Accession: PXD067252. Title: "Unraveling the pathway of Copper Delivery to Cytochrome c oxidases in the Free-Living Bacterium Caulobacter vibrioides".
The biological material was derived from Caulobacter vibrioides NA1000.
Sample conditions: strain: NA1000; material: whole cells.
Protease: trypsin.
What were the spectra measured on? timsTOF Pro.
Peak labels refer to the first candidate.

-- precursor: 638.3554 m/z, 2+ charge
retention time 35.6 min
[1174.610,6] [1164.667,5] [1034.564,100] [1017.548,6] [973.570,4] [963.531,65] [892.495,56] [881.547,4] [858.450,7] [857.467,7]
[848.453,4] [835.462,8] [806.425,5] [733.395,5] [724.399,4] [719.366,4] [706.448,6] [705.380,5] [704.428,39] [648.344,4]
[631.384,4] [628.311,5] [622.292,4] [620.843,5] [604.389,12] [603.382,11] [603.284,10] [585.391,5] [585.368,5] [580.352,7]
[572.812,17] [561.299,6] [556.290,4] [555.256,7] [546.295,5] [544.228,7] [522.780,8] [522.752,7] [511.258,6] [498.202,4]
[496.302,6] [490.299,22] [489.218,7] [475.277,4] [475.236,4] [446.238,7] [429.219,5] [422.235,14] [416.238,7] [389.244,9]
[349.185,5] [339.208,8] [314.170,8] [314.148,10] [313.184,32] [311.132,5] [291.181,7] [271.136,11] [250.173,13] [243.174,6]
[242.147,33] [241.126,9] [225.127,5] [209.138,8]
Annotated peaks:
225.13 b2-NH3
242.15 b2
313.18 b3
389.24 y3
490.30 y4
555.26 b6-NH3
572.81 y11-H2O(2+)
585.37 y5-H2O
603.38 y5
704.43 y6
835.46 y7
892.50 y8
963.53 y9
1017.55 y10-NH3
1034.56 y10
Peptide call: LQAAGMTITTIR (confidence 99%)
PTMs: none | Formula: C54H98N16O17S | Error: -4.2 ppm | Intensity explained: 57% | Protein's organism: Caulobacter vibrioides | Measured neutral mass: 1274.696 Da | Residues whose order the peaks leave open: L1-Q2, T10-R12